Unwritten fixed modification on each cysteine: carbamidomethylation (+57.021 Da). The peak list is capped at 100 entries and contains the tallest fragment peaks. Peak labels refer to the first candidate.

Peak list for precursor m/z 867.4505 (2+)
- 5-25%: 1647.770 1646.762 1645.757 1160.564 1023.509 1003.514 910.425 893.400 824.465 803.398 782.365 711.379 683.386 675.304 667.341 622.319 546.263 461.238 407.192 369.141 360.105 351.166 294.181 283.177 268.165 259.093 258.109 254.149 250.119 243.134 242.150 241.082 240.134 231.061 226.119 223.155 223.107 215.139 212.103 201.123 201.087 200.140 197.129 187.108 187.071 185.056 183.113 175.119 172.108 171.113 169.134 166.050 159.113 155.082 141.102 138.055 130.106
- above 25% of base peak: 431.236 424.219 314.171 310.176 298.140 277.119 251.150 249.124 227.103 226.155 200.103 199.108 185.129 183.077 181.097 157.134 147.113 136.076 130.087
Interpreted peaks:
130.087 → y1-NH3
136.076 → immonium Y
147.113 → y1
157.134 → a2
185.129 → b2
310.176 → y2
314.171 → b3
407.192 → y3-NH3
424.219 → y3
461.238 → b4
667.341 → y6
683.386 → a6
711.379 → b6
782.365 → y7
824.465 → b7
893.400 → y8-NH3
910.425 → y8
1023.509 → y9
1160.564 → y10
Assignment: ALEFLHLQDGSVNYK
Posterior probability: 99%
PTMs: none
Calculated monoisotopic mass: 1732.8784 Da
Precursor error: +4.6 ppm
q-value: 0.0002
Precursor neutral mass: 1732.886 Da

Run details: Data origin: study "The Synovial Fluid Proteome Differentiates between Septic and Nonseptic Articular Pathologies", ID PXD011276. Taxon: Equus caballus. Synovial fluid treated with hyaluronidase, low-abundance proteins enriched with ProteoMiner beads, on-bead trypsin digestion with RapiGest; nano-LC C18 2 h gradient, Q Exactive HF positive DDA top12 HCD; Progenesis QI label-free quantification. Sample details: material: synovial fluid; health: healthy; collection: post mortem, abattoir; extract: ProteoMiner low-abundance protein enrichment, on-bead tryptic digest. Protease: trypsin.